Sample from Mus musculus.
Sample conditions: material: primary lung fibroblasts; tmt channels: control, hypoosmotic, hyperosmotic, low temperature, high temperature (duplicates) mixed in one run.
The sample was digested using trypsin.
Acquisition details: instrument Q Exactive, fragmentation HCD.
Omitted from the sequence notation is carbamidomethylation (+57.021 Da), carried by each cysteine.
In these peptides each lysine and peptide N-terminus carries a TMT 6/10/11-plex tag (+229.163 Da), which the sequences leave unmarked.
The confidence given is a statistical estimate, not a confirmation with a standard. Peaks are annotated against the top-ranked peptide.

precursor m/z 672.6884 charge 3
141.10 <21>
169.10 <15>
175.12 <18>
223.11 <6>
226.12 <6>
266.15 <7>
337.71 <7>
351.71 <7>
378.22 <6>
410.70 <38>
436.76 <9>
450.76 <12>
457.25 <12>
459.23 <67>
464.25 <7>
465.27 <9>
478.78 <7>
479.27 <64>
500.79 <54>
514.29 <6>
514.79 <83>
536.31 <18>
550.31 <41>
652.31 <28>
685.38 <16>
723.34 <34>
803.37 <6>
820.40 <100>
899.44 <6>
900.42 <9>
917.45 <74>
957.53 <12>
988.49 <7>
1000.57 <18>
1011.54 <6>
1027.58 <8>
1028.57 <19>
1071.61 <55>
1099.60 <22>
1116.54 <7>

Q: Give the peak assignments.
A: 175.12 -> y(1); 464.25 -> y(4); 652.31 -> y(6); 723.34 -> y(7); 820.40 -> y(8); 410.70 -> y(8)++; 917.45 -> y(9); 459.23 -> y(9)++; 988.49 -> y(10); 1116.54 -> y(12); 351.71 -> b(4)++; 450.76 -> b(6)++; 957.53 -> b(7); 479.27 -> b(7)++; 1028.57 -> b(8); 514.79 -> b(8)++; 1099.60 -> b(9); 550.31 -> b(9)++; 803.37 -> y(8)-NH3; 899.44 -> y(9)-H2O; 900.42 -> y(9)-NH3; 685.38 -> b(4)-NH3; 1011.54 -> b(8)-NH3; 1000.57 -> a(8); 1071.61 -> a(9); 141.10 -> internal-AP-CO; 169.10 -> internal-AP; 226.12 -> internal-PAG; 266.15 -> internal-APP

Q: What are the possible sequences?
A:
1. RNTTPTGAAPPAGMTSTR: 99%